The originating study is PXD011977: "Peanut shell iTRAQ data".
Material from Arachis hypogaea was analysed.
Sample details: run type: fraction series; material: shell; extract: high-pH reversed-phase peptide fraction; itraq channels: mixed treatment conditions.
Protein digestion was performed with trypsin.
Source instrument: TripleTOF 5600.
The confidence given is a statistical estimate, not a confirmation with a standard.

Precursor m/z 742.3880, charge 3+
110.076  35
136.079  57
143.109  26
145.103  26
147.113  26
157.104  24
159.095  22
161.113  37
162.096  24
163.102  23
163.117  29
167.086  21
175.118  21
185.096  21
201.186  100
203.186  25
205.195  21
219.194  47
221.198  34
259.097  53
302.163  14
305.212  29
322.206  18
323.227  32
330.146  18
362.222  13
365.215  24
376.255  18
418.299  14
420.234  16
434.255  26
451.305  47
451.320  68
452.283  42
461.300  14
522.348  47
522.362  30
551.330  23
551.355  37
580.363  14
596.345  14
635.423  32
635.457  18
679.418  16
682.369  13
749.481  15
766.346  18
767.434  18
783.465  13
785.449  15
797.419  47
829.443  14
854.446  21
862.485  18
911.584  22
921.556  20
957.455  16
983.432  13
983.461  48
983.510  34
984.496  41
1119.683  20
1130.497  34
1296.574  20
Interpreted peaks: 451.320 -> y1 | 522.348 -> y2 | 911.584 -> y5 | 452.283 -> b1 | 551.355 -> b2 | 797.419 -> b4 | 854.446 -> b5 | 1130.497 -> b7 | 1296.574 -> b9-H2O | 305.212 -> tag ion
Match: [iTRAQ8plex]-FVMDGEM[Oxidation]PSYLLAK[iTRAQ8plex] (firm, 99%)
Mods: an iTRAQ 8-plex tag on the N-terminus, oxidation on M7 and an iTRAQ 8-plex tag on K14
Elemental formula: C87[13C]14H161N21[15N]2O28S2
Error: -14.0 ppm
Share of listed intensity explained: 21%
Cleavages seen: 8 of 13
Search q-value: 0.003
Precursor neutral mass: 2224.142 Da
Residues the ladder does not order: M3-D4, E6-M7, P8-S9, Y10-L12